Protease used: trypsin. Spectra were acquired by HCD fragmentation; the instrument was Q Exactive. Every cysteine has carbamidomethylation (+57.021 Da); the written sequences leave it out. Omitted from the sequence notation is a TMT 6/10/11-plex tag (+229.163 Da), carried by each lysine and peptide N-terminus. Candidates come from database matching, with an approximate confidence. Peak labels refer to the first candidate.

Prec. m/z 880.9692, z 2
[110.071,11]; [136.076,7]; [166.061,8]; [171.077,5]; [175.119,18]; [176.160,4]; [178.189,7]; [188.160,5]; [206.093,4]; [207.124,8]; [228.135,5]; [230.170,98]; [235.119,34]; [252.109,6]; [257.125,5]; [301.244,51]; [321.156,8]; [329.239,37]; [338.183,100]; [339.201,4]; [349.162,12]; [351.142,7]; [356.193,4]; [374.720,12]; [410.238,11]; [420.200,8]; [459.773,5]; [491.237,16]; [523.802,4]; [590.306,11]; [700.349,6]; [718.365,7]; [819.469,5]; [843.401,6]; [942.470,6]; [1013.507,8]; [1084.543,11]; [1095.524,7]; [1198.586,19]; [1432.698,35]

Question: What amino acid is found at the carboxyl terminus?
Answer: Arginine [R].

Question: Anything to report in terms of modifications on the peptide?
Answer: No modification to report.

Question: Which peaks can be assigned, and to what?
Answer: 175.119 (y1 +R), 338.183 (y2 +Y), 843.401 (y6), 942.470 (y7 +V), 1013.507 (y8 +A), 1084.543 (y9 +A), 1198.586 (y10 +N), 1432.698 (y12 +PH), 329.239 (b1 +V), 819.469 (b6), 410.238 (b6(2+)), 459.773 (b7(2+) +V), 523.802 (b8(2+) +Q), 321.156 (y2-NH3), 301.244 (a1), 207.124 (int. PH-CO), 228.135 (int. VQ), 235.119 (int. PH), 252.109 (int. HN), 257.125 (int. NAA), 349.162 (int. PHN), 356.193 (int. NAAV), 420.200 (int. PHNA), 491.237 (int. PHNAA), 590.306 (int. PHNAAV), 110.071 (Imm-H), 136.076 (Imm-Y), 230.170 (intact tag)

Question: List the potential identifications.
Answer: VPHNAAVQVYDYR, probability 99%

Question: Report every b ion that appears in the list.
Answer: b1, b6, b7 and b8.

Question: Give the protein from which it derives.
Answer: Major vault protein (MVP, Q14764), residues 462 to 474.

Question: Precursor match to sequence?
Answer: Error +1.7 ppm vs. calculated m/z 880.9677.

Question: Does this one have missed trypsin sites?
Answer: Count: 0.